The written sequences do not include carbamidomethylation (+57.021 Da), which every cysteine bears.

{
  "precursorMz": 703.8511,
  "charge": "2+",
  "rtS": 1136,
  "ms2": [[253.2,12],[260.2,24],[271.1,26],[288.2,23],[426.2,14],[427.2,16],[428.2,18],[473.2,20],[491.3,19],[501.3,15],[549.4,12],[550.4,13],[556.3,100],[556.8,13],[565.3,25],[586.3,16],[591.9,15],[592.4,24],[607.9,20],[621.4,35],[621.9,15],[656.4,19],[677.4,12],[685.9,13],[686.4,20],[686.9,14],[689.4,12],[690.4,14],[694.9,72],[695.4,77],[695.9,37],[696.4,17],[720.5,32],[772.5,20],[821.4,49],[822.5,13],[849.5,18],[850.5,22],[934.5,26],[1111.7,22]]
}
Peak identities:
260.2: a2
271.1: b2-NH3
288.2: b2
473.2: b4
491.3: y4
586.3: b5
621.4: b11^2
656.4: b6-NH3
694.9: precursor-H2O^2
821.4: y7
822.5: y7 13C
934.5: y8
Hits: {"WTGQLSDKPDIF": 0.70}
Observed mass: 1405.688 Da

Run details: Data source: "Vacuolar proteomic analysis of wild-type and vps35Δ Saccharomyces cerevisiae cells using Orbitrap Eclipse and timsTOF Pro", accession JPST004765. This sample is of Saccharomyces cerevisiae origin. Vacuoles isolated from stationary-phase yeast cells; label-free LC-MS/MS acquired on Orbitrap Eclipse and timsTOF Pro for cross-validation. Conditions of this sample: strain: BY4741; material: isolated vacuoles; genotype: wild type; time: stationary phase. The proteins had been digested by trypsin. Fragment tolerance: 0.5 m/z.